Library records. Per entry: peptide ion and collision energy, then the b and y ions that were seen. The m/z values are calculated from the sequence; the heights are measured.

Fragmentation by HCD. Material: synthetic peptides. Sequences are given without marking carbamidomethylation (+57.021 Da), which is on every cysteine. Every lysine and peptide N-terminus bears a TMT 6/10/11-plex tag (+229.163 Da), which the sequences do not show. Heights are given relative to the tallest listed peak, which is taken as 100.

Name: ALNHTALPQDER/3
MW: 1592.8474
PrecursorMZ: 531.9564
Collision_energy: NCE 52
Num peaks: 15
175.119 62 y(1)+
274.127 1 y(4)++
301.207 73 b(1)+
304.162 100 y(2)+
322.654 2 y(5)++
333.200 26 b(4)++
383.724 5 b(5)++
414.291 48 b(2)+
419.188 4 y(3)+
528.334 86 b(3)+
547.247 3 y(4)+
644.300 11 y(5)+
665.393 3 b(4)+
757.384 2 y(6)+
828.421 3 y(7)+

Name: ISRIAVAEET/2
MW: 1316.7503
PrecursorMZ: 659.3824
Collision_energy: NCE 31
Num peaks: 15
120.066 5 y(1)+
249.108 5 y(2)+
343.254 6 b(1)+
378.151 2 y(3)+
385.758 6 b(5)++
435.292 12 b(6)++
449.188 2 y(4)+
470.811 10 b(7)++
535.332 47 b(8)++
599.853 100 b(9)++
770.509 2 b(5)+
869.577 5 b(6)+
940.614 4 b(7)+
975.511 6 y(9)+
1069.657 5 b(8)+

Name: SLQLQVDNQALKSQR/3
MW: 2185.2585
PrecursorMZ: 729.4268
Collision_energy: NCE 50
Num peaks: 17
175.119 30 y(1)+
303.178 7 y(2)+
317.202 75 b(1)+
390.210 8 y(3)+
430.286 62 b(2)+
558.345 100 b(3)+
587.349 1 y(8)++
671.429 21 b(4)+
747.467 3 y(4)+
799.488 12 b(5)+
860.552 2 y(5)+
898.556 2 b(6)+
931.589 2 y(6)+
1013.583 3 b(7)+
1059.647 1 y(7)+
1127.626 1 b(8)+
1173.690 3 y(8)+